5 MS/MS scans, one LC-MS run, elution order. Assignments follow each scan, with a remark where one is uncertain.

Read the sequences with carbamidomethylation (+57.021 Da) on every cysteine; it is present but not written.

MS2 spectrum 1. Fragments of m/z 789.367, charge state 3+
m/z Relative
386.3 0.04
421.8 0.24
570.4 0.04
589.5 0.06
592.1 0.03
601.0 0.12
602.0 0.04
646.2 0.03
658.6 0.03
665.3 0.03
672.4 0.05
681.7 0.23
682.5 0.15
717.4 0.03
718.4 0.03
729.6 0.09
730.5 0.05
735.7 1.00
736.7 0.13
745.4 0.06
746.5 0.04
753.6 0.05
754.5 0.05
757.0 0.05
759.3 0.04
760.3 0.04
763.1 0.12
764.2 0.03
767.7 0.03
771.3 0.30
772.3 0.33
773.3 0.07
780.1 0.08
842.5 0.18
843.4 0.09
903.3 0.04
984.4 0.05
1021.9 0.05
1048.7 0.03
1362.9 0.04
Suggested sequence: AQTTVTCMENGWSPTPRCIR with an M+1 precursor [outside chance, 35%]
Ion assignments: 672.4 y11^2+; 681.7 b12-H2O^2+ or b12-NH3^2+; 745.4 b7-NH3; 746.5 b7-NH3 M+1

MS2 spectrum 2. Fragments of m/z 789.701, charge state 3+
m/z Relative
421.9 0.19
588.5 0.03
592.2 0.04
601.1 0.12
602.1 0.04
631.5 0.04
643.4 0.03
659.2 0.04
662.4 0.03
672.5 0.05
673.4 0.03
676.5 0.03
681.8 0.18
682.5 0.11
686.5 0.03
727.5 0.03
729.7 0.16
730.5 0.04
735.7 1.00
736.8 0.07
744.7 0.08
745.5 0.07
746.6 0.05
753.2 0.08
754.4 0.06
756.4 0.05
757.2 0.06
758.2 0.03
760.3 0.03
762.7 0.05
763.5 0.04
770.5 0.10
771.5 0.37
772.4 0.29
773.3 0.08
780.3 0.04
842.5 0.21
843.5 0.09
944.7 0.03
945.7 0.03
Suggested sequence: QDDIKDESSEFSSHSSQSILK [outside chance, 30%]
Ion assignments: 588.5 y5; 682.5 b12-H2O^2+

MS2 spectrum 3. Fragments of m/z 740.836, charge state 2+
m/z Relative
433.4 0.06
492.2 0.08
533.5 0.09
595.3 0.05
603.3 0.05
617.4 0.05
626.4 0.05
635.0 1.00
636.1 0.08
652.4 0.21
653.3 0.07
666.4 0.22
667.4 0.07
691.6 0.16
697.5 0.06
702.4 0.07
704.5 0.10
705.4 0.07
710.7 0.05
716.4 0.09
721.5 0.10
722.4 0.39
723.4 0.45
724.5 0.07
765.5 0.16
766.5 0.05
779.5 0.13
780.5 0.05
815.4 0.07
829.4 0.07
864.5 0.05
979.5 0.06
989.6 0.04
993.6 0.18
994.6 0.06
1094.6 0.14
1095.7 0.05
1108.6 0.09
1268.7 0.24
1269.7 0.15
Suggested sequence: unknown

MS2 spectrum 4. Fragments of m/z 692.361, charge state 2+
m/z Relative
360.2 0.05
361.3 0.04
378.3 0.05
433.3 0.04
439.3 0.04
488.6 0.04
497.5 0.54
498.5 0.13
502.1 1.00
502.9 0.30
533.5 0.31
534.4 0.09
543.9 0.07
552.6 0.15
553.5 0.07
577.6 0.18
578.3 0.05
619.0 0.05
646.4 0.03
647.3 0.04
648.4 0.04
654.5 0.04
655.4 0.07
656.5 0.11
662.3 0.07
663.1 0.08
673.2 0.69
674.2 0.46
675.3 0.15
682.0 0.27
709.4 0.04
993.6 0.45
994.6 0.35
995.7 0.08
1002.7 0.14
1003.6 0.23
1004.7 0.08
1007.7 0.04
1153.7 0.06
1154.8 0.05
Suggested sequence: unassigned

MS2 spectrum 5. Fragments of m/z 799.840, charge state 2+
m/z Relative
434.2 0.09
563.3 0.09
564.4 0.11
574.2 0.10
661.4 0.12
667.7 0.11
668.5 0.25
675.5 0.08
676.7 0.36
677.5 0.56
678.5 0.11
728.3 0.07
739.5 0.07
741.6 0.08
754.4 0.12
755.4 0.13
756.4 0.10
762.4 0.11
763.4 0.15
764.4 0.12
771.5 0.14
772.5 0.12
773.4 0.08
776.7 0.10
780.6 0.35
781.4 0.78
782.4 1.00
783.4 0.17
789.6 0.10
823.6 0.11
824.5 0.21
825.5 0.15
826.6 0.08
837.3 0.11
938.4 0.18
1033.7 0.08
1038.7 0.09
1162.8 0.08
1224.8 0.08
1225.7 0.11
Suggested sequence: unidentified

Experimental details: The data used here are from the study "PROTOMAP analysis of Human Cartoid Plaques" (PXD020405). Organism(s): Homo sapiens. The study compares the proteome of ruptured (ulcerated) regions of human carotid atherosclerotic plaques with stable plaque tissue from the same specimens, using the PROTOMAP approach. Sample details: material: carotid atherosclerotic plaque tissue; clinical group: carotid atherosclerosis; method: SDS-PAGE in-gel tryptic digest, label-free LC-MS/MS; fraction: gel band 18. Protease: trypsin. Fragmentation was carried out by CID. MS2 resolution: low (0.5 m/z tolerance).